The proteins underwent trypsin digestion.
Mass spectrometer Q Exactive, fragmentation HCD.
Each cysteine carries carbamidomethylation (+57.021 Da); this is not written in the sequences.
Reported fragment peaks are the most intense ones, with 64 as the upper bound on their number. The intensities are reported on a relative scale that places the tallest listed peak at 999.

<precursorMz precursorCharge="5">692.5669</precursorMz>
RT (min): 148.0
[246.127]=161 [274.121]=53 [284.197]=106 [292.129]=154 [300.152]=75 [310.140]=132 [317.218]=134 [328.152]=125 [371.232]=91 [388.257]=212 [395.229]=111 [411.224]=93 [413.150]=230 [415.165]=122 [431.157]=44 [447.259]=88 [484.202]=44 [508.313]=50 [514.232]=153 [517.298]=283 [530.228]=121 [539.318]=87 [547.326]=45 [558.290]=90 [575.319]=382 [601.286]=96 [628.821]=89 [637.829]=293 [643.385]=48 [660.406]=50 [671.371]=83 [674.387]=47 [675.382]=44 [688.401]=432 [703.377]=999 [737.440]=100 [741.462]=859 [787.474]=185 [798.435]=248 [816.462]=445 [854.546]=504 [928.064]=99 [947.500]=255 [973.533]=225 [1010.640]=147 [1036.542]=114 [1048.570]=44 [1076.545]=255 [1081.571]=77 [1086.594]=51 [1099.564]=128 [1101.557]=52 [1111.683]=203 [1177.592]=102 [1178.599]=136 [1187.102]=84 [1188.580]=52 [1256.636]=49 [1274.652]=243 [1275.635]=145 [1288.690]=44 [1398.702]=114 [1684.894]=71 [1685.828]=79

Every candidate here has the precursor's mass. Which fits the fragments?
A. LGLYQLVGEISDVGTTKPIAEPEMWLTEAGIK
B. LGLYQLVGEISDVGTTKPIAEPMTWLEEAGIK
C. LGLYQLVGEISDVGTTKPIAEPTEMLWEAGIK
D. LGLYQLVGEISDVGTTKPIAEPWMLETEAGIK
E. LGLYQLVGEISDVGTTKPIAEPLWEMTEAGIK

C, which is LGLYQLVGEISDVGTTKPIAEPTEMLWEAGIK.

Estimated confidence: secure, 99%
Fragment matches: y6 = 703.377 | y7 = 816.462 | b6 = 688.401 | b5 = 575.319 | y11++ = 637.829 | y5 = 517.298 | y9 = 1076.545 | y8 = 947.500 | y11 = 1274.652 | b9 = 973.533 | y4 = 388.257 | b7 = 787.474 | int(YQ) = 292.129 | y22-NH3++ = 1178.599 | y3 = 317.218 | int(EPT-H2O) = 310.140 | int(EPT) = 328.152 | y19++ = 1036.542 | b3 = 284.197 | y10 = 1177.592 | int(PIAE) = 411.224 | y4-NH3 = 371.232 | b5-NH3 = 558.290 | y11-H2O++ = 628.821 | b4 = 447.259 | y22++ = 1187.102 | b6-NH3 = 671.371 | a6 = 660.406 | y11-H2O = 1256.636 | a5 = 547.326 | b12 = 1288.690